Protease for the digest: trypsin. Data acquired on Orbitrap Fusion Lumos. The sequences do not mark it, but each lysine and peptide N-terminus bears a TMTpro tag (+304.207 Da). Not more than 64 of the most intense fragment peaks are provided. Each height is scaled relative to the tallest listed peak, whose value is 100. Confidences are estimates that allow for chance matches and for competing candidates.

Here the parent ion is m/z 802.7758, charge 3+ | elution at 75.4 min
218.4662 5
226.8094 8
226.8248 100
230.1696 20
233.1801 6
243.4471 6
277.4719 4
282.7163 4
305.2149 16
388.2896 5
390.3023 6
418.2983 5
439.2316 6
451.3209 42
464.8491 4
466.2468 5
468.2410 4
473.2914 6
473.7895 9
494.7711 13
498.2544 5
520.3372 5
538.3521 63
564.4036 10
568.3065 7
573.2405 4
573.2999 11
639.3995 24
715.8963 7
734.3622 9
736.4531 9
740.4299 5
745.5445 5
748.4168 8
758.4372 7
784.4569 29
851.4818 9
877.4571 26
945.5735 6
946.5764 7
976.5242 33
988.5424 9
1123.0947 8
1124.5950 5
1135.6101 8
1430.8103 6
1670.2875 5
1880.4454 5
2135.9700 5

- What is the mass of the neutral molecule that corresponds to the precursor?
  It is 2405.306 Da, since (m/z − 1.00728) × 3 gives that value.

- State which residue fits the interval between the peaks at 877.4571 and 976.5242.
  Observed 99.0671, residue mass 99.0684, matched to valine (V).

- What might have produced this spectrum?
  LSQDEVPVVFHDGDLK
Conf.: 0.99

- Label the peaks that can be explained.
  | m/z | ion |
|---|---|
| 451.32 | y1 +K |
| 564.40 | y2 +L |
| 736.45 | y4 +GD |
| 851.48 | y5 +D |
| 988.54 | y6 +H |
| 494.77 | y6 2+ |
| 1135.61 | y7 +F |
| 568.31 | y7 2+ |
| 1430.81 | y10 +PVV |
| 715.90 | y10 2+ |
| 418.30 | b1 +L |
| 748.42 | b4 +SQD |
| 877.46 | b5 +E |
| 976.52 | b6 +V |
| 390.30 | a1 |
| 305.21 | whole tag |

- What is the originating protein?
  GP-PDE domain-containing protein (Bd2198, Q6ML24), residues 72 to 87.

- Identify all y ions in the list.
  y1, y2, y4, y5, y6, y7 and y10.

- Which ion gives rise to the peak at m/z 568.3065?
  m/z: 568.3065 | Ion: y7 2+ | Description: the last 7 residues (FHDGDLK), charge 2+